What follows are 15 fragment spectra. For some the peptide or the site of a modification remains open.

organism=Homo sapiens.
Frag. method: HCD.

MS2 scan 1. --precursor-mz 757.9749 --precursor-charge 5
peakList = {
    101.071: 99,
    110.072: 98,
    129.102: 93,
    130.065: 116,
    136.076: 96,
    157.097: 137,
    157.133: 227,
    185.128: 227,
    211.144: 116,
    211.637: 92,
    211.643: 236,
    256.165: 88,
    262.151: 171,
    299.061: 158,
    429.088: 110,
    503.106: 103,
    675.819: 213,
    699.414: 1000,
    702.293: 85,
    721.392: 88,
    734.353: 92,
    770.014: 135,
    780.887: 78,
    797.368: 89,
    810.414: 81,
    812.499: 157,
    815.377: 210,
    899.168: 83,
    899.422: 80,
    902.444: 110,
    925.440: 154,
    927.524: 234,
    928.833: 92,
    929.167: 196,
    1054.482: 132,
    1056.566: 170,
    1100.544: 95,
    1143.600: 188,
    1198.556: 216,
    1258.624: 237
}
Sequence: FIM[Oxidation]DSC[Carbamidomethyl]DELIPEYLNFIRGVVDSEDLPLNISR
Confidence: 60%
Lower-ranked matches: another sequence or form (40%)
Precursor neutral mass: 3784.838 Da
Peak annotations: {"136.076": "imm Y", "256.165": "internal-GVV", "262.151": "y2", "699.414": "y6", "812.499": "y7", "927.524": "y8", "1056.566": "y9", "1143.600": "y10", "1258.624": "y11"}

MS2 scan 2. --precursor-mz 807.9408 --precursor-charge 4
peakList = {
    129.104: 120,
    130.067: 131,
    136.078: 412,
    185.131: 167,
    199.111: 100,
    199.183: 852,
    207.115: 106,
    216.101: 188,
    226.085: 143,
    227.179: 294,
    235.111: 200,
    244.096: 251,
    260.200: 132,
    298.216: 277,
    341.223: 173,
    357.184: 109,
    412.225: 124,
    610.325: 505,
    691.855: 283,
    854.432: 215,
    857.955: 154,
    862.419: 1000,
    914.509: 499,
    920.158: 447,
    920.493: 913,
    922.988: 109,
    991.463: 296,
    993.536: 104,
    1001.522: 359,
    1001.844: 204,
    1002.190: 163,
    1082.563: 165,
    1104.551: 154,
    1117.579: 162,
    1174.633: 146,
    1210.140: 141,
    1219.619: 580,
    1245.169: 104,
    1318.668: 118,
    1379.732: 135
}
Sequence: IINEPTAAAIAYGLDKKVGAERNVLIFDLGG
Confidence: 60%
Lower-ranked matches: another sequence or form (40%)
Precursor neutral mass: 3227.734 Da
Peak annotations: {"357.184": "internal-AER", "920.493": "y27^3", "1001.522": "y29^3", "1082.563": "y20^2", "1174.633": "y22^2", "1210.140": "y23^2"}

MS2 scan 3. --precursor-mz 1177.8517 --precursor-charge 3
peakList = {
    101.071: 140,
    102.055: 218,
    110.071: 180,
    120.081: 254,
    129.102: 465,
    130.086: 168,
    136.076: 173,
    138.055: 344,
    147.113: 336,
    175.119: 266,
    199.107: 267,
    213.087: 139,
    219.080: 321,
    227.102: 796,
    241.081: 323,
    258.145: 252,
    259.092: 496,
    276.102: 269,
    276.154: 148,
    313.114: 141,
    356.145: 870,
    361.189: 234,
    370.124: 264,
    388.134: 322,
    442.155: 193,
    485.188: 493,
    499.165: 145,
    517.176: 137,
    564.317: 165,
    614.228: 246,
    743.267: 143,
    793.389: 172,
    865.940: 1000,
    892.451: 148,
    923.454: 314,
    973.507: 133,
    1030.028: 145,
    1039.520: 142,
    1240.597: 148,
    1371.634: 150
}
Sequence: [Carbamyl]-GDPEEEEEEEEELVDPLTTVREQC[Carbamidomethyl]EQLEK
Confidence: 60%
Lower-ranked matches: another sequence or form (40%)
Precursor neutral mass: 3530.533 Da
Peak annotations: {"101.071": "imm Q", "102.055": "imm E", "129.102": "y1-18", "130.086": "y1-17", "147.113": "y1", "258.145": "y2-18", "276.154": "y2", "313.114": "b3", "356.145": "internal-PEE", "370.124": "internal-EEE-18", "388.134": "internal-EEE", "442.155": "b4", "485.188": "internal-PEEE", "517.176": "internal-EEEE", "614.228": "internal-PEEEE", "865.940": "y14^2", "923.454": "y15^2"}

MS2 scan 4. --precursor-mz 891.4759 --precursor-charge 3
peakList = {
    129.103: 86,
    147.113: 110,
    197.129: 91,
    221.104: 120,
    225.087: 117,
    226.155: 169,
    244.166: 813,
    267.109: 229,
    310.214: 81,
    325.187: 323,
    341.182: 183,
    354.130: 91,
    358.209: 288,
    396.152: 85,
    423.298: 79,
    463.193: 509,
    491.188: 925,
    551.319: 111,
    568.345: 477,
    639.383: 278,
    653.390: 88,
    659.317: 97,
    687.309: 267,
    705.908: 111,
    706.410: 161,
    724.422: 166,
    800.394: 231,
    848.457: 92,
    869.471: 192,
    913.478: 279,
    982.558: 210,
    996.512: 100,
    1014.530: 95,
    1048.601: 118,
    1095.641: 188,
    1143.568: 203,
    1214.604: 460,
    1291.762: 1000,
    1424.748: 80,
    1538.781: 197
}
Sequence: [Carbamyl]-YNELRVAPEEHPVLLTEAPLNPK
Confidence: 90%
Lower-ranked matches: nothing close
Mods: carbamylation on the N-terminus | Chemical formula: C120H190N32O37 | Mass error: +3.3 ppm | Precursor neutral mass: 2671.406 Da
Peak annotations: {"129.103": "y1-18", "147.113": "y1", "197.129": "internal-PV", "226.155": "y2-18", "244.166": "y2", "267.109": "internal-EH", "310.214": "internal-PVL", "325.187": "internal-PLN", "341.182": "y3-17", "358.209": "y3", "396.152": "internal-EEH", "423.298": "internal-PVLL", "551.319": "y5-17", "568.345": "y5", "639.383": "y6", "653.390": "internal-PVLLTE", "705.908": "y13-18^2", "706.410": "y13-18^2 isotope", "869.471": "y8", "982.558": "y9", "1095.641": "y10", "1291.762": "y12"}

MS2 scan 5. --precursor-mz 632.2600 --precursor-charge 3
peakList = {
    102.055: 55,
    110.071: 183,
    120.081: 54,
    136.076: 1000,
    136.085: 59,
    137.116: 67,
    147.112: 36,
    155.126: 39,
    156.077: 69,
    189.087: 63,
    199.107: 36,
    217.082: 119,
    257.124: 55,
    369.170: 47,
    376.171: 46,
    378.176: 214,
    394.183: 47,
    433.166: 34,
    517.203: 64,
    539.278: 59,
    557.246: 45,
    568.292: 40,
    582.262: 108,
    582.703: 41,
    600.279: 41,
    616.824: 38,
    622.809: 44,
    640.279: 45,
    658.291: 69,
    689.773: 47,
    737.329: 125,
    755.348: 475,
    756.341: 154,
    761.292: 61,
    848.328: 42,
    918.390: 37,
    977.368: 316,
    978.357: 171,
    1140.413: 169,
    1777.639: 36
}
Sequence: DTYHPM[Oxidation]SEYPTYHTH
Confidence: 99%
Lower-ranked matches: nothing close
Mods: oxidation on M6 | Chemical formula: C84H111N21O28S | Mass error: -2.4 ppm | Taxon: Homo sapiens | Precursor neutral mass: 1893.758 Da
Peak annotations: {"102.055": "imm E", "110.071": "imm H", "136.076": "imm Y", "156.077": "y1", "189.087": "a2", "199.107": "internal-PT", "217.082": "b2", "257.124": "y2", "369.170": "y6-18^2", "376.171": "y3-18", "378.176": "y6^2", "394.183": "y3", "517.203": "b4", "557.246": "y4", "600.279": "internal-PTYHT", "640.279": "y5-18", "658.291": "y5", "737.329": "y6-18", "755.348": "y6", "761.292": "b6", "848.328": "b7", "977.368": "b8"}

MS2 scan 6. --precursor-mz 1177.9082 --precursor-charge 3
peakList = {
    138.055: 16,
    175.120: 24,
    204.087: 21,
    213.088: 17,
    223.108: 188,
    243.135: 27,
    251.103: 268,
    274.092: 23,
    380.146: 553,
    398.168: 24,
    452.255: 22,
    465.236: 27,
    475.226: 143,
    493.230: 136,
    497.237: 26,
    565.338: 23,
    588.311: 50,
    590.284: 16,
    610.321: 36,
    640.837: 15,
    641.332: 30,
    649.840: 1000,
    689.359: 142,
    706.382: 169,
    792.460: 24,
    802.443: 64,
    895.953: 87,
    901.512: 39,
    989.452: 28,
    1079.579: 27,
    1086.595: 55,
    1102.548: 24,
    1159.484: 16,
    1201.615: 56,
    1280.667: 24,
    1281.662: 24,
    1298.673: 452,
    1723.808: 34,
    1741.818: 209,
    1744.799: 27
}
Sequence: FEQEM[Oxidation]ATVASSSSLEKSYELPDGQVITIGNER
Confidence: 90%
Lower-ranked matches: nothing close
Mods: oxidation on M5 | Chemical formula: C150H239N39O57S | Mass error: +8.6 ppm | Taxon: Homo sapiens | Precursor neutral mass: 3530.703 Da
Peak annotations: {"175.120": "y1", "213.088": "internal-PD", "223.108": "internal-SY-28", "243.135": "internal-LE", "251.103": "internal-SY", "380.146": "internal-SYE", "398.168": "internal-PDGQ", "475.226": "y4", "493.230": "internal-SYEL", "497.237": "internal-PDGQV", "588.311": "y5", "610.321": "internal-PDGQVI", "640.837": "y12-18^2", "641.332": "y12-17^2", "649.840": "y12^2", "689.359": "y6", "706.382": "y13^2", "802.443": "y7", "895.953": "y16^2", "901.512": "y8", "1086.595": "y10", "1201.615": "y11", "1280.667": "y12-18", "1281.662": "y12-18 isotope", "1298.673": "y12"}

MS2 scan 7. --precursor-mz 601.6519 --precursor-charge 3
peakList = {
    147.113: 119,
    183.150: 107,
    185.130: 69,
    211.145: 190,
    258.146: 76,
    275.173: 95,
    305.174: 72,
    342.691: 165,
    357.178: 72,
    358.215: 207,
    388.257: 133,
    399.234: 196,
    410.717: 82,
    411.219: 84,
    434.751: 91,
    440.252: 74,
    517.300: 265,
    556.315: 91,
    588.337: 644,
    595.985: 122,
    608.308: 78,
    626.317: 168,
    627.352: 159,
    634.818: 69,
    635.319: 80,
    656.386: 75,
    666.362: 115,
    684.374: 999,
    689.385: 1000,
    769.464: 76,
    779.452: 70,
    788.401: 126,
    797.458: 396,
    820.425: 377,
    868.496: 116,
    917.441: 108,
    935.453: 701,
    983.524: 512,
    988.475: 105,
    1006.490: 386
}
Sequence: PLFPTAGLADMTAELQK
Confidence: 99%
Lower-ranked matches: nothing close
Mods: none | Chemical formula: C81H131N19O25S | Mass error: +3.0 ppm | Taxon: Homo sapiens | Precursor neutral mass: 1801.934 Da
Peak annotations: {"147.113": "y1", "183.150": "a2", "185.130": "internal-LA", "211.145": "b2", "258.146": "y2-17", "275.173": "y2", "357.178": "internal-GLAD", "358.215": "b3", "388.257": "y3", "410.717": "y7^2", "411.219": "y7^2 isotope", "440.252": "internal-PTAGL", "517.300": "y4", "556.315": "b5", "588.337": "y5", "627.352": "b6", "666.362": "b7-18", "684.374": "b7", "689.385": "y6", "769.464": "a8", "779.452": "b8-18", "797.458": "b8", "820.425": "y7", "868.496": "b9", "917.441": "y8-18", "935.453": "y8", "983.524": "b10", "988.475": "y9-18", "1006.490": "y9"}

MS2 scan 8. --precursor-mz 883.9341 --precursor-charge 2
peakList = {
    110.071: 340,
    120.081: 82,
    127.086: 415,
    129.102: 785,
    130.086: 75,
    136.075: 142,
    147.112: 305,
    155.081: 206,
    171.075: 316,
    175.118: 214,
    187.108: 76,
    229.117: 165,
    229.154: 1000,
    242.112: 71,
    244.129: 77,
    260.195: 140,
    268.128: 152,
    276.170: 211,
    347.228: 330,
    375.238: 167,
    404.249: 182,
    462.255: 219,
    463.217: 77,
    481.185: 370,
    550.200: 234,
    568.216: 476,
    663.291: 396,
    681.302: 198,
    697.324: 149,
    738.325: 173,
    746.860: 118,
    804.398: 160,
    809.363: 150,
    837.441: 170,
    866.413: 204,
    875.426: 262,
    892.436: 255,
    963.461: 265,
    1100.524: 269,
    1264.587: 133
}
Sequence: FKVEYHAGGSTQN[Deamidated]SIK
Confidence: 95%
Lower-ranked matches: nothing close
Mods: deamidation on N13 | Chemical formula: C78H119N21O26 | Mass error: -5.6 ppm | Taxon: Homo sapiens | Precursor neutral mass: 1765.854 Da
Peak annotations: {"110.071": "imm H", "120.081": "imm F", "129.102": "y1-18", "130.086": "y1-17", "136.075": "imm Y", "147.112": "y1", "260.195": "y2", "276.170": "b2", "347.228": "y3", "375.238": "b3", "462.255": "y4", "804.398": "b6", "875.426": "b7", "892.436": "y9", "963.461": "y10", "1100.524": "y11"}

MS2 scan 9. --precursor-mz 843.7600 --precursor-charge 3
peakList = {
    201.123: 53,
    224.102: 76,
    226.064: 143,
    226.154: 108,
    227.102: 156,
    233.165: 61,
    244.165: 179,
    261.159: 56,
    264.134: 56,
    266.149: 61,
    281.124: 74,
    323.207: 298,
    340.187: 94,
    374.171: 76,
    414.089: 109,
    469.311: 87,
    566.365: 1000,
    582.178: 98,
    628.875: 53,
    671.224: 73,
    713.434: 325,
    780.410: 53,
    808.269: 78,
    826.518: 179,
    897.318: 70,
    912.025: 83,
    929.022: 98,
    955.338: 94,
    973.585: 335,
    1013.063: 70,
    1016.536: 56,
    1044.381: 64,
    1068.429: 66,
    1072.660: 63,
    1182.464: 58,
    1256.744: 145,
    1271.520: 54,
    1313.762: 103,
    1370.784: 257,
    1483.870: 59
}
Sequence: C[Carbamidomethyl]PSC[Carbamidomethyl]PAPEFLGGPSVFLFPPKPK
Confidence: 99%
Lower-ranked matches: nothing close
Mods: carbamidomethylation on C1 and carbamidomethylation on C4 | Chemical formula: C119H177N27O30S2 | Mass error: -0.6 ppm | Taxon: Homo sapiens | Precursor neutral mass: 2528.258 Da
Peak annotations: {"226.154": "y2-18", "227.102": "internal-PE", "233.165": "internal-FL-28", "244.165": "y2", "261.159": "internal-FL", "266.149": "internal-PAP", "323.207": "internal-PPK", "374.171": "internal-PEF", "469.311": "y4", "566.365": "y5", "628.875": "y11^2", "713.434": "y6", "826.518": "y7", "929.022": "y17^2", "973.585": "y8", "1013.063": "y19^2", "1072.660": "y9", "1256.744": "y11", "1313.762": "y12", "1370.784": "y13", "1483.870": "y14"}

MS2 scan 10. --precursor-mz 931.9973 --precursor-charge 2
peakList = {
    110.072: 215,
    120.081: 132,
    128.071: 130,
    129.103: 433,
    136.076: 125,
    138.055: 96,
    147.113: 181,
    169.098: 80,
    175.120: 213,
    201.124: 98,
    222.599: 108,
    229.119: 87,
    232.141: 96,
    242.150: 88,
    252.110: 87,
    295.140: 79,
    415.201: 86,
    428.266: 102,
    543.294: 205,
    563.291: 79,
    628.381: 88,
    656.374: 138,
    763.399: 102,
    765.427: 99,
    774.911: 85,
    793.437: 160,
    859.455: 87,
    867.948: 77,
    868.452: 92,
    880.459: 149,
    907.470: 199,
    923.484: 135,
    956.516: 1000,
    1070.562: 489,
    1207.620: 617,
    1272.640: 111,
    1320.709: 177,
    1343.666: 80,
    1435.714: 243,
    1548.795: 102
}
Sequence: KWIDIHNPATNEVIGR
Confidence: 99%
Lower-ranked matches: nothing close
Mods: none | Chemical formula: C83H131N25O24 | Mass error: +0.1 ppm | Taxon: Homo sapiens | Precursor neutral mass: 1861.980 Da
Peak annotations: {"110.072": "imm H", "169.098": "internal-PA", "175.120": "y1", "201.124": "internal-ID-28", "229.119": "internal-ID", "232.141": "y2", "252.110": "internal-HN", "415.201": "internal-WID", "428.266": "b3", "543.294": "b4", "628.381": "a5", "656.374": "b5", "774.911": "y14^2", "793.437": "b6", "859.455": "y8", "867.948": "y15^2", "868.452": "y15^2 isotope", "907.470": "b7", "923.484": "prec-17^2", "956.516": "y9", "1070.562": "y10", "1207.620": "y11", "1272.640": "b11-18", "1320.709": "y12", "1435.714": "y13", "1548.795": "y14"}

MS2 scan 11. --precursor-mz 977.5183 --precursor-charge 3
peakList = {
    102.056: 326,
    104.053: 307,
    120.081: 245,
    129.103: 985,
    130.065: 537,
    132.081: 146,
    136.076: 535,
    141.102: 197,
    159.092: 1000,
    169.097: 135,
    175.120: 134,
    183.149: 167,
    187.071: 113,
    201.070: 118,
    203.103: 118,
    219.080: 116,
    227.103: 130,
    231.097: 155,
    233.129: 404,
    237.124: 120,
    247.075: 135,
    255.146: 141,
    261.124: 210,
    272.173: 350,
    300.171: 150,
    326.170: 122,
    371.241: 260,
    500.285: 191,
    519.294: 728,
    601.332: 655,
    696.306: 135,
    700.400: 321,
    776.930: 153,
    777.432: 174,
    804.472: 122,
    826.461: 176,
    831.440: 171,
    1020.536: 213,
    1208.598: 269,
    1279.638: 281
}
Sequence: LWKDVDRIIGLDQVAGMSETALPGAFK
Confidence: 90%
Lower-ranked matches: nothing close
Mods: none | Chemical formula: C132H212N34O39S | Mass error: -1.4 ppm | Taxon: Homo sapiens | Precursor neutral mass: 2929.533 Da
Peak annotations: {"102.056": "imm E", "104.053": "imm M", "120.081": "imm F", "129.103": "y1-18", "159.092": "imm W", "272.173": "a2", "300.171": "b2", "519.294": "y5", "776.930": "b13^2", "777.432": "b13^2 isotope", "826.461": "b14^2", "1020.536": "y10", "1208.598": "y12", "1279.638": "y13"}

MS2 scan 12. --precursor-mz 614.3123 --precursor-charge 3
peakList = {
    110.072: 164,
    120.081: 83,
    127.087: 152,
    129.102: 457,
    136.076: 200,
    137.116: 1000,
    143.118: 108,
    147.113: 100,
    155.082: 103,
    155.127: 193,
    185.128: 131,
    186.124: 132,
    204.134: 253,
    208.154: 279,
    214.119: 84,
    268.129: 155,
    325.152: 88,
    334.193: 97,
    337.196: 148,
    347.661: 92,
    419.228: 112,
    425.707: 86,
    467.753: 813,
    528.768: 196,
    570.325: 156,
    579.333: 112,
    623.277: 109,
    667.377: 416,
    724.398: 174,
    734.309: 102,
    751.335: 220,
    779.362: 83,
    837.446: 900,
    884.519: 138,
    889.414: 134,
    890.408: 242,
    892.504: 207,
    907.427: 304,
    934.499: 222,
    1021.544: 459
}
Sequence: [Carbamyl]-PIGPDGNRGPIGPPGPDGK
Confidence: 90%
Lower-ranked matches: nothing close
Mods: carbamylation on the N-terminus | Chemical formula: C79H125N25O26 | Mass error: -4.2 ppm | Precursor neutral mass: 1839.915 Da
Peak annotations: {"129.102": "y1-18", "147.113": "y1", "186.124": "y2-18", "204.134": "y2", "419.228": "y9^2", "467.753": "y10^2", "837.446": "y9", "890.408": "b9-17", "934.499": "y10"}

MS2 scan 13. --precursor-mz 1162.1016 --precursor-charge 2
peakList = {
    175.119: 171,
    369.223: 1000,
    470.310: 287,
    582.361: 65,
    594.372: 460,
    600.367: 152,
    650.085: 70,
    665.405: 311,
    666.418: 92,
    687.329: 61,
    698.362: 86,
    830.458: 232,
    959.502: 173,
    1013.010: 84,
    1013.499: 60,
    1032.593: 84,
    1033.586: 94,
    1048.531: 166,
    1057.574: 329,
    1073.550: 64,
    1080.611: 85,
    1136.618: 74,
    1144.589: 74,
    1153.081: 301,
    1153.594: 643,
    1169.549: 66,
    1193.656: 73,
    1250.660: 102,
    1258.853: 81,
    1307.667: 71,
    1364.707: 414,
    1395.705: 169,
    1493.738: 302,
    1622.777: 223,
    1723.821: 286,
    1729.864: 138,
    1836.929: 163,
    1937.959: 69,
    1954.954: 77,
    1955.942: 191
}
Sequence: KVASTLTEEGGGGGGGGGSVAPKPPR
Confidence: 99%
Lower-ranked matches: nothing close
Mods: none | Chemical formula: C97H163N31O35 | Mass error: -1.8 ppm | Taxon: Homo sapiens | Precursor neutral mass: 2322.189 Da
Peak annotations: {"175.119": "y1", "369.223": "y3", "582.361": "b6-18", "594.372": "y5", "600.367": "b6", "665.405": "y6", "830.458": "b8", "959.502": "b9", "1013.010": "y23^2", "1048.531": "y24^2", "1073.550": "b11", "1136.618": "y13", "1153.081": "prec-18^2", "1153.594": "prec-17^2", "1193.656": "y14", "1250.660": "y15", "1307.667": "y16", "1364.707": "y17", "1493.738": "y18", "1622.777": "y19", "1723.821": "y20", "1729.864": "b21", "1836.929": "y21", "1937.959": "y22", "1954.954": "b23"}

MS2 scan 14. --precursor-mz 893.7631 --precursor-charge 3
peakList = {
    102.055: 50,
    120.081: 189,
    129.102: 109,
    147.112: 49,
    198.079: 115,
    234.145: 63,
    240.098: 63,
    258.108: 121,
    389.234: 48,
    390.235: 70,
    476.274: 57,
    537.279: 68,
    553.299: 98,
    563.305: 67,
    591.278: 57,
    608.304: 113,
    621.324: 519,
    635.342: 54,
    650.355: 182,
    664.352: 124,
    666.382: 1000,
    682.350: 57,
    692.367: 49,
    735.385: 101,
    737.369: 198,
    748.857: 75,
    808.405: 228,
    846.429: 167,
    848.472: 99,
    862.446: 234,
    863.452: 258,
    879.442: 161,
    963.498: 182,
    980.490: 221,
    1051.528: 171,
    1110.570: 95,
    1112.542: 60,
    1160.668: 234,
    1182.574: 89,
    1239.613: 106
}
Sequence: KLC[Carbamidomethyl]YVALDFEQEMATAASSSSLEK picked at isotope +1
Confidence: 90%
Lower-ranked matches: nothing close
Mods: carbamidomethylation on C3 | Chemical formula: C115H184N28O41S2 | Precursor neutral mass: 2678.267 Da (M+1 peak)
Peak annotations: {"102.055": "imm E", "120.081": "imm F", "129.102": "y1-18", "147.112": "y1", "389.234": "y3", "476.274": "y4", "563.305": "y5", "664.352": "b5", "735.385": "b6", "737.369": "y7", "748.857": "b12^2", "808.405": "y8", "848.472": "b7", "879.442": "y9", "963.498": "b8", "980.490": "y10", "1051.528": "y11", "1110.570": "b9", "1182.574": "y12", "1239.613": "b10"}

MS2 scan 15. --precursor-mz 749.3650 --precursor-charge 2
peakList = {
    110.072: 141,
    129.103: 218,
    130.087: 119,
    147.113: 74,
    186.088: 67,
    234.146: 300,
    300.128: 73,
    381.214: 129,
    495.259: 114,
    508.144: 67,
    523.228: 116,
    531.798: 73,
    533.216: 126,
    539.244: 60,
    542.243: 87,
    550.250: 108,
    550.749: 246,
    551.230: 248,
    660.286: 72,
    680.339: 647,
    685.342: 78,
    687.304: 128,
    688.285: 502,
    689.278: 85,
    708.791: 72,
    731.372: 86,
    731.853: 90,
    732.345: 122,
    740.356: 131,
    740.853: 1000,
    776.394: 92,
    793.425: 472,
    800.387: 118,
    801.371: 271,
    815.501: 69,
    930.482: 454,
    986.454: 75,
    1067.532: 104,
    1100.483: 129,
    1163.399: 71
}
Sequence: QGGTSHHLGQNFSK
Confidence: 99%
Lower-ranked matches: nothing close
Mods: none | Chemical formula: C63H96N22O21 | Mass error: +2.3 ppm | Taxon: Homo sapiens | Precursor neutral mass: 1496.715 Da
Peak annotations: {"110.072": "imm H", "129.103": "y1-18", "130.087": "y1-17", "147.113": "y1", "186.088": "b2", "234.146": "y2", "381.214": "y3", "495.259": "y4", "550.250": "b11-18^2", "550.749": "b11-17^2", "551.230": "b6-17", "680.339": "y6", "685.342": "y13^2", "687.304": "b7-18", "688.285": "b7-17", "740.356": "prec-18^2", "740.853": "prec-17^2", "776.394": "y7-17", "793.425": "y7", "800.387": "b8-18", "801.371": "b8-17", "930.482": "y8", "986.454": "b10-17", "1067.532": "y9", "1100.483": "b11-17"}